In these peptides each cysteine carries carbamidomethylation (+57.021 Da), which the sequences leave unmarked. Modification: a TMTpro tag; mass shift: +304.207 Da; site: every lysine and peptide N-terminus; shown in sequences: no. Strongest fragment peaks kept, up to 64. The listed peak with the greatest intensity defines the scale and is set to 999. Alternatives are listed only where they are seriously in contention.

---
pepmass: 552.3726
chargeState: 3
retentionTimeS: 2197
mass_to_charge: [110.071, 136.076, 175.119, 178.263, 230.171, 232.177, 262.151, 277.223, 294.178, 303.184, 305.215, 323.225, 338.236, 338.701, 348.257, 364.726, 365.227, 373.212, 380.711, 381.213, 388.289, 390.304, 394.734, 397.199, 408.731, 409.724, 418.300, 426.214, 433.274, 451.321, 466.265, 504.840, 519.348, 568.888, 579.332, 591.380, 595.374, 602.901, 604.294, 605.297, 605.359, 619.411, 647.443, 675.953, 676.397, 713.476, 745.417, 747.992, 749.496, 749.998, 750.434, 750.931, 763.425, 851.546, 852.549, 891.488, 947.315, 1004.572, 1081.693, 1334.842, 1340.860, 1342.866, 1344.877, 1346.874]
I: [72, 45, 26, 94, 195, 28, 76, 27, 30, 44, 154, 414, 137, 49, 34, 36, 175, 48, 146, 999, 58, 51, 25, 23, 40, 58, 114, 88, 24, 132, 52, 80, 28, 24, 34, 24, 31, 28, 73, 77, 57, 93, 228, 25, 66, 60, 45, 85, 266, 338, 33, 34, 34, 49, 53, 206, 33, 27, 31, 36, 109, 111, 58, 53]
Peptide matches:
* ITGKPVK - 0.90
Modifications: only the fixed ones | Formula: C58[13C]21H138N12[15N]6O18 | Calculated mass: 1654.0963 Da | Mass error: -0.2 ppm | Share of listed intensity explained: 15% | Bond coverage: 4 of 6 | Source protein: Pigment epithelium-derived factor (Serpinf1, P97298) | Position in protein: 345-351 | Neutral mass: 1654.096 Da | Order not fixed by the main ion series: G3-K4, P5-V6
What each peak is: 305.215 cleaved tag, 390.304 a1, 418.300 b1, 451.321 y1, 504.840 b4++, 519.348 b2, 568.888 y5++, 602.901 b6++, 619.411 y6++, 647.443 y3

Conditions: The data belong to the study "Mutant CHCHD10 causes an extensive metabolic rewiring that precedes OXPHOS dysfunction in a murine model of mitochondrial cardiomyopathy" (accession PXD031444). Organism: Mus musculus. Recorded for this sample: material: heart. Proteolytic enzyme: trypsin. Mass spectrometer: Orbitrap Fusion Lumos. Fragmentation method: HCD.